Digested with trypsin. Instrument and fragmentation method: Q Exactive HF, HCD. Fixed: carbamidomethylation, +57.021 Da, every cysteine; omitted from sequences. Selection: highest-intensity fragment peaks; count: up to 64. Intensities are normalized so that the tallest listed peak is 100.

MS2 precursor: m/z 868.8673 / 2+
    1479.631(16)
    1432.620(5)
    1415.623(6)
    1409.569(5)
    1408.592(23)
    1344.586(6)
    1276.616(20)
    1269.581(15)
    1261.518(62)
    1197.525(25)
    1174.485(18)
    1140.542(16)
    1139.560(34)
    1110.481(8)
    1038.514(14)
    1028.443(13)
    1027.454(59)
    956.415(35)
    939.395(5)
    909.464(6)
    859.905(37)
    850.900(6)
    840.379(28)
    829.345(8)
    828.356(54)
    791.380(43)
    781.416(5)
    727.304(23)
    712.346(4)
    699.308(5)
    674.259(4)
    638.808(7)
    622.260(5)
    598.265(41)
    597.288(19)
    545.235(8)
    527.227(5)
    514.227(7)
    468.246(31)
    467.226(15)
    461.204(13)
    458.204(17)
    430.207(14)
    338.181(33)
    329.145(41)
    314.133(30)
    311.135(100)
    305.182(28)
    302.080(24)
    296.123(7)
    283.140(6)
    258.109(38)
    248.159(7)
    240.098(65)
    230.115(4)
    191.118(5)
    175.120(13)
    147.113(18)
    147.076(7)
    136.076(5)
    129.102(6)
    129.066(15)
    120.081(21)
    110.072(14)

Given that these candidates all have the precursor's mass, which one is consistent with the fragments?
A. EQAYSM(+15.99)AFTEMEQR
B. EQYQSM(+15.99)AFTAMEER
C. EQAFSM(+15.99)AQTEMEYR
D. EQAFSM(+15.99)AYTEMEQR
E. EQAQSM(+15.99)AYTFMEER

The peptide is EQAFSM(+15.99)AQTEMEYR (C). Matched b and y ions stand at 6 for A, 3 for B, 15 for C, 10 for D and 5 for E.

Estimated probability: 99%
Assignments:
mz,ion
311.135,b3-H2O
240.098,b2-H2O
1261.518,y10
1027.454,y8
828.356,y6
598.265,y4
329.145,b3
258.109,b2
956.415,y7
338.181,y2
1197.525,y10-CH4SO
727.304,y5
1408.592,y11
120.081,F immonium
1174.485,y9
458.204,b4-H2O
1479.631,y12
467.226,y3
175.120,y1
545.235,b5-H2O
1110.481,y9-CH4SO
514.227,y8^2
1344.586,y11-CH4SO
1415.623,y12-CH4SO
136.076,Y immonium
939.395,y7-NH3
622.260,y10-H2O^2
230.115,a2